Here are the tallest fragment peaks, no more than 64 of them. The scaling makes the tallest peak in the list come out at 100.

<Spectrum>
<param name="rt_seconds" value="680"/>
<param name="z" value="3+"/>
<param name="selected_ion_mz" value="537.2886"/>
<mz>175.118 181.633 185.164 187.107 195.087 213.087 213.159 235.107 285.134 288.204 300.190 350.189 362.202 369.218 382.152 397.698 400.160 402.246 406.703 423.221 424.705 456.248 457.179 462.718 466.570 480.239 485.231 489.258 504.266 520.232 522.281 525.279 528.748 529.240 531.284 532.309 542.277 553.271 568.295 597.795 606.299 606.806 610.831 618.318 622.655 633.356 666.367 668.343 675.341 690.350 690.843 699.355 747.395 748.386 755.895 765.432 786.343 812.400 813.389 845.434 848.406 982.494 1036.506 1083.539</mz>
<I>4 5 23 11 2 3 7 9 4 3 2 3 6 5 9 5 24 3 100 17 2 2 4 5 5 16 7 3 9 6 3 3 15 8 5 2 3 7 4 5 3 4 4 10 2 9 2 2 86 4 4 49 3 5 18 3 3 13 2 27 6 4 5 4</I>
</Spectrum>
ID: VLK(cm)QTHPDTGISQK
Reliability: 75%
Measured neutral mass: 1608.844 Da
Matched peaks: 185.164 (a2), 213.159 (b2), 362.202 (y3), 423.221 (y8(2+)), 466.570 (y12(3+)), 489.258 (b8(2+)), 504.266 (y13(3+)), 531.284 (precursor-H2O(3+)), 532.309 (y5), 542.277 (y10(2+)), 553.271 (int. K(cm)QTH), 568.295 (b10(2+)), 597.795 (y11-NH3(2+)), 606.299 (y11(2+)), 606.806 (y11(2+) M+1), 633.356 (y6), 668.343 (b12(2+)), 690.350 (y12-H2O(2+)), 690.843 (y12-NH3(2+)), 699.355 (y12(2+)), 747.395 (y13-NH3(2+)), 748.386 (y7), 755.895 (y13(2+)), 765.432 (b6), 845.434 (y8), 982.494 (y9), 1083.539 (y10)

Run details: Sample organism: Saccharomyces cerevisiae. Recorded for this sample: strain: BY4741; material: isolated vacuoles; genotype: vps35 deletion; time: stationary phase. Proteins were subjected to digestion with trypsin. Acquisition: HCD on Orbitrap Eclipse.